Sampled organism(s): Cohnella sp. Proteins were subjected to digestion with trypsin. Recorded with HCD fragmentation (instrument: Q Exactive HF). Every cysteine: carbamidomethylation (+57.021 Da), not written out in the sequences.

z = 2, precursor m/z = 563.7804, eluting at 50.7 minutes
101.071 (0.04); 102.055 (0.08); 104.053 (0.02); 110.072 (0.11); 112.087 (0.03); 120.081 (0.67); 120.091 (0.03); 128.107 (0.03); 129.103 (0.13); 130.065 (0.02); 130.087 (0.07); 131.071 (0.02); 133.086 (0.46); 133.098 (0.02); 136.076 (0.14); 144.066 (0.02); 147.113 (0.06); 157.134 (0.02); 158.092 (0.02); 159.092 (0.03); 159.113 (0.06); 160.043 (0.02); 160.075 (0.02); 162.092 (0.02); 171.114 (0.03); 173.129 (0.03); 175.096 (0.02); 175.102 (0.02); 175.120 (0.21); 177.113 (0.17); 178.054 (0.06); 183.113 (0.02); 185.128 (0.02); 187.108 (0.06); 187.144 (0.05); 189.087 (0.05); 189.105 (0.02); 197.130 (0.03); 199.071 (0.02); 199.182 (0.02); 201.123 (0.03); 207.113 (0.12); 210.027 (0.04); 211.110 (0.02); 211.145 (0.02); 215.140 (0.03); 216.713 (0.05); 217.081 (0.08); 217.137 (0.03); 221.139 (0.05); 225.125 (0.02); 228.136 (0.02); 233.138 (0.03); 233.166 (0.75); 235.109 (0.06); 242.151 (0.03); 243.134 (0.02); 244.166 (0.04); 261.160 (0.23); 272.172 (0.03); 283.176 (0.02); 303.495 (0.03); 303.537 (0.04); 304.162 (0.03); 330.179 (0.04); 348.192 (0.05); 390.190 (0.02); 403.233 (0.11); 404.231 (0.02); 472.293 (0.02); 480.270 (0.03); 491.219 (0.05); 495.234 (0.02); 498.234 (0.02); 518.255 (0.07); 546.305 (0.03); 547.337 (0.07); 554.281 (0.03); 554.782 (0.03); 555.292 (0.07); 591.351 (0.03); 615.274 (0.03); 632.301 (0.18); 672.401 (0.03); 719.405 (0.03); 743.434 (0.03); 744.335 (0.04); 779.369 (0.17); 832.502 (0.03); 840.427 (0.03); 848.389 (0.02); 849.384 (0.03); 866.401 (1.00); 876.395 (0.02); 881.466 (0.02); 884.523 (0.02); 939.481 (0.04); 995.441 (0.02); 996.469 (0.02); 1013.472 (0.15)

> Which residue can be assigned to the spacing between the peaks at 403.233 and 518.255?
The spacing comes out at 115.022. That corresponds to aspartate (D), residue mass 115.027.

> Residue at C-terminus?
R (arginine).

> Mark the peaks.
m/z 175.12: y1
m/z 304.16: y2
m/z 403.23: y3
m/z 518.26: y4
m/z 632.30: y5
m/z 779.37: y6
m/z 390.19: y6++
m/z 866.40: y7
m/z 1013.47: y8
m/z 261.16: b2
m/z 348.19: b3
m/z 158.09: y1-NH3
m/z 615.27: y5-NH3
m/z 848.39: y7-H2O
m/z 849.38: y7-NH3
m/z 498.23: y8-H2O++
m/z 330.18: b3-H2O
m/z 233.17: a2
m/z 554.78: parent-H2O++
m/z 207.11: int. FS-CO
m/z 235.11: int. FS
m/z 102.06: E immonium
m/z 112.09: R-NH3 immonium
m/z 120.08: F immonium

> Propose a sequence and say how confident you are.
1. LFSFNDVER - firm, 99%